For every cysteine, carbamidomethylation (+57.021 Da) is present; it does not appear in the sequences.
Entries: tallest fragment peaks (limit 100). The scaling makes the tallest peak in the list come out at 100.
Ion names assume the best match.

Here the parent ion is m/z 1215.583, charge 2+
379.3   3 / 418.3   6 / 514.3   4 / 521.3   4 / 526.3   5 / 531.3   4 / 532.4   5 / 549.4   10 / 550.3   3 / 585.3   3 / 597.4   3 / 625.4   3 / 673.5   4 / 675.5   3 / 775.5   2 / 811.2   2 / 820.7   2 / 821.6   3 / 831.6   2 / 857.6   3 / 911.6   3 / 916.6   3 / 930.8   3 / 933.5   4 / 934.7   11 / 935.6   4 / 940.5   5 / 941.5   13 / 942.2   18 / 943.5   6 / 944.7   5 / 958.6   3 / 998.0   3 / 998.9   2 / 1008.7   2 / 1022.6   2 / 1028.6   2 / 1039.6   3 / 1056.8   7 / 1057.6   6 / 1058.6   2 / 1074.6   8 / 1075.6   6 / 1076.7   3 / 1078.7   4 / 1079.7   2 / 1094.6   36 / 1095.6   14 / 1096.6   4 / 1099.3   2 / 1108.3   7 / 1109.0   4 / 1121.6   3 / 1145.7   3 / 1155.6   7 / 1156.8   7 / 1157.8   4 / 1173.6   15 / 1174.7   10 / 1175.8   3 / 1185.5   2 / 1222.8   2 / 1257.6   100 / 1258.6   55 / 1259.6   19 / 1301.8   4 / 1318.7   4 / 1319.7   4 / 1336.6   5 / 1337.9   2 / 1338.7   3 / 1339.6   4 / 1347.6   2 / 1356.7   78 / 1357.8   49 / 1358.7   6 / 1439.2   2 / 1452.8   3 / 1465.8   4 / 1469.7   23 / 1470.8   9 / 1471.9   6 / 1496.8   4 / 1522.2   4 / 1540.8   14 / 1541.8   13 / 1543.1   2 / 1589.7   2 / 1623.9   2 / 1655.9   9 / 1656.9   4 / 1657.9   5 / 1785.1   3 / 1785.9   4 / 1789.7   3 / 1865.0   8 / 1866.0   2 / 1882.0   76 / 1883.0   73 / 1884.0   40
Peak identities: 673.5 is y5; 934.7 is y7 +NF; 1094.6 is y8 +C; 1257.6 is y9 +Y; 1356.7 is y10 +V; 1469.7 is y11 +I; 1540.8 is y12 +A; 1655.9 is y13 +D; 1882.0 is y15 +PE; 941.5 is y15^2; 998.0 is y16^2 +L; 379.3 is b3 +SQY; 549.4 is b5 +GL; 775.5 is b7 +PE; 1074.6 is b10 +DAI; 1173.6 is b11 +V; 1336.6 is b12 +Y; 1496.8 is b13 +C; 916.6 is y7-H2O; 1338.7 is y10-H2O; 1339.6 is y10-NH3; 1452.8 is y11-NH3; 1865.0 is y15-NH3; 418.3 is b4-H2O; 531.3 is b5-H2O; 532.4 is b5-NH3; 943.5 is b9-H2O; 1155.6 is b11-H2O; 1318.7 is b12-H2O; 1319.7 is b12-NH3; 521.3 is a5; 933.5 is a9; 550.3 is b5 iso1; 935.6 is y7 iso1; 1075.6 is b10 iso1; 1095.6 is y8 iso1; 1174.7 is b11 iso1; 1258.6 is y9 iso1; 1357.8 is y10 iso1; 1470.8 is y11 iso1; 1541.8 is y12 iso1; 1656.9 is y13 iso1; 1866.0 is y15-NH3 iso1; 1883.0 is y15 iso1
Possible identities: {"SQYGLPEDAIVYCNFNQLYK[Label:13C(6)15N(2)]": 0.99}
Modifications: a heavy SILAC label on K20; Elemental formula: C104[13C]6H160N24[15N]2O34S; Intensity explained: 73%; Cleavages seen: 11 of 19; Protein: UDP-N-acetylglucosamine--peptide N-acetylglucosaminyltransferase 110 kDa subunit (Ogt, Q8CGY8); Location: 833-852; Neutral mass: 2429.151 Da; Order taken from the database: S1-Y3, P6-E7, N14-F15, N16-K20

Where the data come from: organism=Mus musculus. Conditions of this sample: material: embryonic stem cells; silac mix: empty vector IP (light) vs Tet1 FLAG IP (heavy). For digestion, trypsin was used. Acquired on LTQ Orbitrap Velos with CID. Fragment masses are of low resolution, good to about 0.5 m/z.